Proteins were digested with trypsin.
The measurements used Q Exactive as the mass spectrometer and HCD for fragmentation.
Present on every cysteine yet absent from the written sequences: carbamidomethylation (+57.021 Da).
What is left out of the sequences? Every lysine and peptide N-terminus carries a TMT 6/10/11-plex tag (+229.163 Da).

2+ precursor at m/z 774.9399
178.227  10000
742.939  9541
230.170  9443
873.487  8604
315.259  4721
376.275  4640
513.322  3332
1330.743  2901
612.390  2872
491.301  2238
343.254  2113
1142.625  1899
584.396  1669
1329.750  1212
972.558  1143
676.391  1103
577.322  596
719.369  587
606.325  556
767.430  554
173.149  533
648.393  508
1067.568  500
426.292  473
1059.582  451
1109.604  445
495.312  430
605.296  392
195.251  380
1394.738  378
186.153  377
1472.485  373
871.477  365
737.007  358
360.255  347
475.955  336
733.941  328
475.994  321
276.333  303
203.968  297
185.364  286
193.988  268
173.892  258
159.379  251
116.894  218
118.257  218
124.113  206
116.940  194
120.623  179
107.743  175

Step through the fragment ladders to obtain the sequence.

The neutral mass is 1547.865 Da for the 2+ precursor at m/z 774.9399.

y ions, from the C-terminus, starting at water plus a proton (19.018):
y1 376.275: +357.257 = K(+229.16)
y2 491.301: +115.026 = D
y3 606.325: +115.024 = D
y? 873.487: +267.162 = a gap of unknown composition
y? 972.558: +99.071 = V
y? 1059.582: +87.024 = S
How far from the last y ion to MH+? 489.29 = a gap that could be L/I + M(+15.99), or P + Y, after taking off the terminal +229.16

Reading from the N-terminal end, the b series starts at a proton (1.007):
b1 343.254: +342.247 = L/I with the terminal +229.16
b3 577.322: +234.068 = a gap that could be M(+15.99) + S
b4 676.391: +99.069 = V

b 343.254 plus y 1059.582 differs from the neutral mass plus two protons by 147.04 = M(+15.99)

So far the sequence reads LM[+15.9949]SV[267.162 Da]DDK, with masses in place of the unread parts. Leu and Ile weigh the same, so both are written L.

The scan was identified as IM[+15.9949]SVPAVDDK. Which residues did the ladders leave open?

267.162 = PAV (calculated 267.158)
Peptide mass: 1547.863 Da (calculated).

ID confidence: 0.99
Identified fragments:
  376.28 y1+ +K
  491.30 y2+ +D
  606.33 y3+ +D
  873.49 y6+ +PAV
  972.56 y7+ +V
  1059.58 y8+ +S
  343.25 b1+ +I
  577.32 b3+ +M[+15.9949]S
  676.39 b4+ +V
  1142.63 y9-CH4SO+
  426.29 b2-CH4SO+
  513.32 b3-CH4SO+
  612.39 b4-CH4SO+
  1109.60 b9-CH4SO+
  315.26 a1+
  648.39 a4+
  742.94 prec-CH4SO++
  230.17 whole tag